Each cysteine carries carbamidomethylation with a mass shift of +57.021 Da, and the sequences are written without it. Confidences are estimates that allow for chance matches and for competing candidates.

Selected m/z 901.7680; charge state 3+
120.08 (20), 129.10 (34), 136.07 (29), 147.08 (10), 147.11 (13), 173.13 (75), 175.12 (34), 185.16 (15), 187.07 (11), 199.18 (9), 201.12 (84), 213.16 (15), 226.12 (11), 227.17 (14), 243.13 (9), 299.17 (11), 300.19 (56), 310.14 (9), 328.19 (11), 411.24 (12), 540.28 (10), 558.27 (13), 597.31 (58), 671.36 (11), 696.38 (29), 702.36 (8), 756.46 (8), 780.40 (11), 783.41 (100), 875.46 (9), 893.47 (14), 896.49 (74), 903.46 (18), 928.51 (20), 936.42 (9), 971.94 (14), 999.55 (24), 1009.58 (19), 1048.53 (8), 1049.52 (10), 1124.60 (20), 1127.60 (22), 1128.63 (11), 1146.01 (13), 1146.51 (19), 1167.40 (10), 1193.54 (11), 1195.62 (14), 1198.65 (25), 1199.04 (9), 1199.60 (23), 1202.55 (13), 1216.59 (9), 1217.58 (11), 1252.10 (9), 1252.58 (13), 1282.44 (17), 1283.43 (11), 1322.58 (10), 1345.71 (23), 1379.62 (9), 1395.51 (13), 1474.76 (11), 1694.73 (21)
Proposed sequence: SIVIDCFDKDEGEADILSVGEVHR
Confidence in the match: 0.99
Molecular formula: C115H183N31O42S
Calculated mass: 2702.2858 Da
Intensity explained: 60%
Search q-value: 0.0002
Order taken from the database: S1-I2, D5-D10, V22-H23
Fragment annotation: 783.41 y7; 201.12 b2; 173.13 a2; 896.49 y8; 597.31 y5; 300.19 b3; 175.12 y1; 696.38 y6; 1694.73 b15; 120.08 imm F; 1124.60 y10; 1146.51 y20++ 13C; 1009.58 y9; 213.16 internal-IV; 185.16 internal-IV-CO; 1195.62 y11; 227.17 internal-IL; 1202.55 y21++; 1146.01 y20++; 411.24 y3; 187.07 internal-EG; 328.19 internal-VID; 1193.54 b10; 1322.58 b11; 540.28 y4; 199.18 internal-IL-CO; 1379.62 b12

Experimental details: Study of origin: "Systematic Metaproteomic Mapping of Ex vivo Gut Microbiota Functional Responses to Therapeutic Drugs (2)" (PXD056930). Experimental condition: organism: human gut metagenome; material: feces (ex vivo cultured gut microbiota). Enzyme: trypsin. Mass spectrometer: Orbitrap Exploris 480. Fragmentation method: HCD.